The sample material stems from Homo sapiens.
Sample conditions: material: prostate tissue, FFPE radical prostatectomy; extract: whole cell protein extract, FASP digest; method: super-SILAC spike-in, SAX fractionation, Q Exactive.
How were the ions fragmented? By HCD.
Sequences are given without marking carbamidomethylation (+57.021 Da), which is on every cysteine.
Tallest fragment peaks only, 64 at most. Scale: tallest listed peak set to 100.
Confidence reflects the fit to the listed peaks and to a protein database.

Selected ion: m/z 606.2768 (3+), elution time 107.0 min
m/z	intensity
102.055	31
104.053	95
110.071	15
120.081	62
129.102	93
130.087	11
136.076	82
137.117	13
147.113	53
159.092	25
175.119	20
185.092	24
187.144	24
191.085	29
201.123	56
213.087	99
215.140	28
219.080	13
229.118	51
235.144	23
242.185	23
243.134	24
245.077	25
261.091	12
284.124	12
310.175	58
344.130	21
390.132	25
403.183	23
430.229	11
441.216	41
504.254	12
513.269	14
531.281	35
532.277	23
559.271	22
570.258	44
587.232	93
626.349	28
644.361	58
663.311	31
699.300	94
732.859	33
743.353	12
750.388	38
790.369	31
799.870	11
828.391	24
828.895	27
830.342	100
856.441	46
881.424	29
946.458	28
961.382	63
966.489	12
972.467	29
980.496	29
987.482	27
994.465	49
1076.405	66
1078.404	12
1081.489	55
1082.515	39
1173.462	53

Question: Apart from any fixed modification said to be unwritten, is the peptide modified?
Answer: Yes, as follows: deamidation on N3.

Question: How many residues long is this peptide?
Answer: The peptide is 15 residues long.

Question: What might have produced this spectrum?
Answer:
- IKN(deam)SVTPDMMEEMYK | 0.99

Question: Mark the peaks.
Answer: 102.055 E immonium | 104.053 M immonium | 129.102 y1-H2O | 130.087 y1-NH3 | 136.076 Y immonium | 147.113 y1 | 185.092 internal PD-CO | 201.123 internal VT | 213.087 internal PD | 242.185 b2 | 261.091 internal ME | 310.175 y2 | 390.132 internal MEE | 403.183 internal N(deam)SVT | 430.229 internal KN(deam)SV | 441.216 y3 | 570.258 y4 | 587.232 y9²⁺ | 626.349 b6-H2O | 644.361 b6 | 699.300 y5 | 830.342 y6 | 856.441 b8 | 961.382 y7 | 987.482 b9 | 1076.405 y8 | 1173.462 y9

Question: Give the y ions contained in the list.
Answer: y1, y2, y3, y4, y5, y6, y7, y8 and y9.

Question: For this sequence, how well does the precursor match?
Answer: That is an error of -0.4 ppm, since the calculated m/z is 606.2770.